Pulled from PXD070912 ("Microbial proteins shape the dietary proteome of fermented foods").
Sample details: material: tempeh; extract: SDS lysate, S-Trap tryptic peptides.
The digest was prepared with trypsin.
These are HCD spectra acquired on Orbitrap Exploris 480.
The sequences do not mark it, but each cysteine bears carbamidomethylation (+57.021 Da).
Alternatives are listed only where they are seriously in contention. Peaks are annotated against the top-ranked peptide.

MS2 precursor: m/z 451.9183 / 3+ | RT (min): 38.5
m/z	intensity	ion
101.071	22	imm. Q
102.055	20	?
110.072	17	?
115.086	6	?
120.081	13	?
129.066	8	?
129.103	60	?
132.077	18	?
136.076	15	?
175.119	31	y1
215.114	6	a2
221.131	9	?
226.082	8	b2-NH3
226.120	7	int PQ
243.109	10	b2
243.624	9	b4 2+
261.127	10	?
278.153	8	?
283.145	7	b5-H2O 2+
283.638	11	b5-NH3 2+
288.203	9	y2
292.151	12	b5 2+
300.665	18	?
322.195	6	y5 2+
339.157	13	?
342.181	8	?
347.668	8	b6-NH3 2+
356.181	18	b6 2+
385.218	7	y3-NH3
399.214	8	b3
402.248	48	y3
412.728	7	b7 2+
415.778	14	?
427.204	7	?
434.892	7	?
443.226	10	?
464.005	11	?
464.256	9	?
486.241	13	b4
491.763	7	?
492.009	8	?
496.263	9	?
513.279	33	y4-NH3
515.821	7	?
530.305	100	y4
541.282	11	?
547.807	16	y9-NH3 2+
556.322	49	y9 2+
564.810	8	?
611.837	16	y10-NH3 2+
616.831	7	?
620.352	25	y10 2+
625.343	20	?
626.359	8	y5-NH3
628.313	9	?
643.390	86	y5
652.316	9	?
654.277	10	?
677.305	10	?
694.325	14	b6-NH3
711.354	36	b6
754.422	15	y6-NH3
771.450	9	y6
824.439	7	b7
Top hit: NQRSPQLQNLR, probability 99%
Modifications: none
Formula: C55H96N22O18
Theoretical neutral mass: 1352.7273 Da
Mass error: +4.3 ppm
Bond coverage: 10 of 10
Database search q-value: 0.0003
Observed mass: 1352.733 Da